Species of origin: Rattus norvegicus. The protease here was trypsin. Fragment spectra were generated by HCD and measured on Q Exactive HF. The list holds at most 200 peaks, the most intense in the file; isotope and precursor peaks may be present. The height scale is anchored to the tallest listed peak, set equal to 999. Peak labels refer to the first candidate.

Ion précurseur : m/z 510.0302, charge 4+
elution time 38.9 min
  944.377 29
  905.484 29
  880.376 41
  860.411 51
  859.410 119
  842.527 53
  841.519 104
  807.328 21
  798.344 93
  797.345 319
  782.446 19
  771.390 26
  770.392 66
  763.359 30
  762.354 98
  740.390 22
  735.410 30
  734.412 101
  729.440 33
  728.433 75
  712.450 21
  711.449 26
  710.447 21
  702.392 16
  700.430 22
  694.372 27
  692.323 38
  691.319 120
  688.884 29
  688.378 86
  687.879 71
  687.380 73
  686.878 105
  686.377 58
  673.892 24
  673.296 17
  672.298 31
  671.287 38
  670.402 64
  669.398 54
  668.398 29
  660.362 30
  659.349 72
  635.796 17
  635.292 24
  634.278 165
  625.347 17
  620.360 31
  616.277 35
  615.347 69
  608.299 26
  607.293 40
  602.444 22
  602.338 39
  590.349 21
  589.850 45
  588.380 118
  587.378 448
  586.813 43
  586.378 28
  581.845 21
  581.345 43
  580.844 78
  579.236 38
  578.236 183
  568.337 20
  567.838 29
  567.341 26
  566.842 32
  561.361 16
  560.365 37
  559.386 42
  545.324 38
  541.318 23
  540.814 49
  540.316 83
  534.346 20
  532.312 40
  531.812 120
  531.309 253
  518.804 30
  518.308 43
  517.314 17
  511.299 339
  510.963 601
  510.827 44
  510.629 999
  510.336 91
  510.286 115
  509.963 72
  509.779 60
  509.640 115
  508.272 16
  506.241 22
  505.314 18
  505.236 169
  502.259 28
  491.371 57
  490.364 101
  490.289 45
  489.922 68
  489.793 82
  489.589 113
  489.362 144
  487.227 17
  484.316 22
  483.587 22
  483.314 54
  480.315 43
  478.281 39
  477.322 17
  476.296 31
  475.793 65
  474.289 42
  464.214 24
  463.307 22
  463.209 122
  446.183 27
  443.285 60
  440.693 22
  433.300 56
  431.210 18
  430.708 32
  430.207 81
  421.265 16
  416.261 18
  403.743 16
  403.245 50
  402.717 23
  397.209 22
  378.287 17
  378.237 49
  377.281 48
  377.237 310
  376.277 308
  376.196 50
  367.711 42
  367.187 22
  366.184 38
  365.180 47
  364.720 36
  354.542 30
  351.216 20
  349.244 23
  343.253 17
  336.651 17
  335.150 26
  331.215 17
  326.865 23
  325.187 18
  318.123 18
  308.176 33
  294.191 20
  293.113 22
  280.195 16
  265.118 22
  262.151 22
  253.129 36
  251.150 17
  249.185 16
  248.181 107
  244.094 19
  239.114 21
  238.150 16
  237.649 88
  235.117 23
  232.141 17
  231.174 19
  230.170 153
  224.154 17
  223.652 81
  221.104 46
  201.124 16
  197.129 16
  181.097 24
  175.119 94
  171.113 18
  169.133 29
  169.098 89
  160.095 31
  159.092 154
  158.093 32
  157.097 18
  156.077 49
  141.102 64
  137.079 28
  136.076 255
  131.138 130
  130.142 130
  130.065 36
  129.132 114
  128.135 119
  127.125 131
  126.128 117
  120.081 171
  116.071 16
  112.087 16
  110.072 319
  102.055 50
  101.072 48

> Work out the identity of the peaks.
175.119 y1, 335.150 y2, 463.209 y3, 578.236 y4, 691.319 y5, 762.354 y6, 859.410 y7, 430.207 y7++, 331.215 b1, 478.281 b2, 615.347 b3, 308.176 b3++, 728.433 b4, 364.720 b4++, 841.519 b5, 421.265 b5++, 489.793 b6++, 326.865 b6+++, 540.316 b7++, 589.850 b8++, 673.892 b10++, 158.093 y1-NH3, 318.123 y2-NH3, 446.183 y3-NH3, 531.309 b7-H2O++, 580.844 b8-H2O++, 397.209 int(PALD), 101.072 imm Q, 110.072 imm H, 112.087 imm R-NH3, 120.081 imm F, 230.170 intact tag, 126.128 reporter ion, 127.125 reporter ion, 128.135 reporter ion, 129.132 reporter ion, 130.142 reporter ion, 131.138 reporter ion, 231.174 intact tag iso1, 430.708 y7++ iso1, 431.210 y7++ iso2, 464.214 y3 iso1, 531.812 b7-H2O++ iso1, 532.312 b7-H2O++ iso2, 540.814 b7++ iso1, 541.318 b7++ iso2, 579.236 y4 iso1, 581.345 b8-H2O++ iso1, 581.845 b8-H2O++ iso2, 590.349 b8++ iso1, 692.323 y5 iso1, 729.440 b4 iso1, 763.359 y6 iso1, 842.527 b5 iso1, 860.411 y7 iso1

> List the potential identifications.
1) (+229.16)-TFHLLHTVPALDQC(+57.02)R | 0.98
Probable second peptide in the scan: (+229.16)-FPLM(+15.99)YEENSR, 3+, precursor 510.92. Ions: 262.151 y2, 376.196 y3, 474.289 b2, 505.236 y4, 587.378 b3, 634.278 y5, 734.412 b4, 797.345 y6, 944.377 y7